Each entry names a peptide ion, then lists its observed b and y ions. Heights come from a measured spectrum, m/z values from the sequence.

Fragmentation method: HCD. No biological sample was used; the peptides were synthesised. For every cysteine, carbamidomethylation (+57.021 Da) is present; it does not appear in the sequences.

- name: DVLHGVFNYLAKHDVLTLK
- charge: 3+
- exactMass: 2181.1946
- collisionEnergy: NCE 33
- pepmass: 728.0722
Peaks
147.113=55.0 "y1"
215.103=32.0 "b2"
260.197=21.0 "y2"
361.245=15.0 "y3"
413.245=22.0 "y7^2+"
465.246=26.0 "b4"
474.329=17.0 "y4"
522.267=24.0 "b5"
573.397=22.0 "y5"
621.336=25.0 "b6"
688.424=13.0 "y6"
768.404=15.0 "b7"
781.440=25.0 "y13^2+"
805.410=19.0 "b14^2+"
825.483=50.0 "y7"
830.975=16.0 "y14^2+"
854.944=23.0 "b15^2+"
859.485=100.0 "y15^2+"
882.447=46.0 "b8"
911.486=14.0 "b16^2+"
928.015=82.0 "y16^2+"
953.578=25.0 "y8"
962.010=19.0 "b17^2+"
1018.552=13.0 "b18^2+"
1024.615=44.0 "y9"
1045.510=37.0 "b9"
1137.699=14.0 "y10"
1158.594=25.0 "b10"
1229.631=13.0 "b11"
$$$$

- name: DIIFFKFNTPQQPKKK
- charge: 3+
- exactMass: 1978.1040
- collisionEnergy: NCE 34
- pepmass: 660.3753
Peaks
147.113=36.0 "y1"
229.118=100.0 "b2"
275.208=31.0 "y2"
342.202=33.0 "b3"
403.303=8.0 "y3"
427.266=14.0 "y7^2+"
477.790=5.0 "y8^2+"
489.271=10.0 "b4"
500.355=58.0 "y4"
608.346=13.0 "y10^2+"
628.414=7.0 "y5"
672.393=33.0 "y11^2+"
745.928=29.0 "y12^2+"
756.473=4.0 "y6"
819.462=45.0 "y13^2+"
853.525=66.0 "y7"
876.004=34.0 "y14^2+"
954.573=9.0 "y8"
1025.546=4.0 "b8"
1068.616=19.0 "y9"
1215.684=28.0 "y10"
$$$$

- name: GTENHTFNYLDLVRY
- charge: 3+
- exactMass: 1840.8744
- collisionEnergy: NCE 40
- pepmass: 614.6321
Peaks
159.076=5.0 "b2"
182.081=15.0 "y1"
270.114=2.0 "b5^2+"
338.182=11.0 "y2"
437.251=20.0 "y3"
539.221=8.0 "b5"
550.335=46.0 "y4"
640.269=8.0 "b6"
652.338=2.0 "y10^2+"
665.362=100.0 "y5"
778.446=31.0 "y6"
787.337=5.0 "b7"
901.380=15.0 "b8"
941.509=7.0 "y7"
1055.552=3.0 "y8"
1064.443=5.0 "b9"
1202.620=1.0 "y9"
1303.668=1.0 "y10"
$$$$

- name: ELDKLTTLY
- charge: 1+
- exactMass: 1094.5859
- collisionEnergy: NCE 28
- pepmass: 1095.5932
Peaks
243.134=5.0 "b2"
295.165=2.0 "y2"
358.161=9.0 "b3"
486.256=35.0 "b4"
497.261=1.0 "y4"
599.340=86.0 "b5"
610.345=3.0 "y5"
700.388=57.0 "b6"
738.440=15.0 "y6"
801.435=44.0 "b7"
853.467=9.0 "y7"
914.519=100.0 "b8"
966.551=2.0 "y8"
$$$$

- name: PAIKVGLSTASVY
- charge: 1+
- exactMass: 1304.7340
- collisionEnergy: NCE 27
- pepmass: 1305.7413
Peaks
169.097=7.0 "b2"
282.181=16.0 "b3"
410.276=29.0 "b4"
509.345=45.0 "b5"
566.366=12.0 "b6"
679.450=47.0 "b7"
766.482=30.0 "b8"
867.530=24.0 "b9"
896.472=9.0 "y9"
938.567=64.0 "b10"
1024.567=20.0 "y10"
1025.599=41.0 "b11"
1124.667=100.0 "b12"
1137.651=6.0 "y11"
1208.688=2.0 "y12"
$$$$

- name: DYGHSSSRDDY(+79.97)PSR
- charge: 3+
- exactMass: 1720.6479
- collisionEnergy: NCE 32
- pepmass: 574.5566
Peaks
175.119=8.0 "y1"
279.098=9.0 "b2"
336.119=2.0 "b3"
359.204=9.0 "y3"
445.691=2.0 "b8^2+"
473.178=7.0 "b4"
494.698=2.0 "y7^2+"
503.205=4.0 "b9^2+"
538.214=5.0 "y8^2+"
560.210=3.0 "b5"
560.718=7.0 "b10^2+"
581.730=23.0 "y9^2+"
602.233=19.0 "y4"
625.246=100.0 "y10^2+"
682.233=2.0 "b11^2+"
693.775=19.0 "y11^2+"
717.260=6.0 "y5"
722.286=66.0 "y12^2+"
832.287=3.0 "y6"
$$$$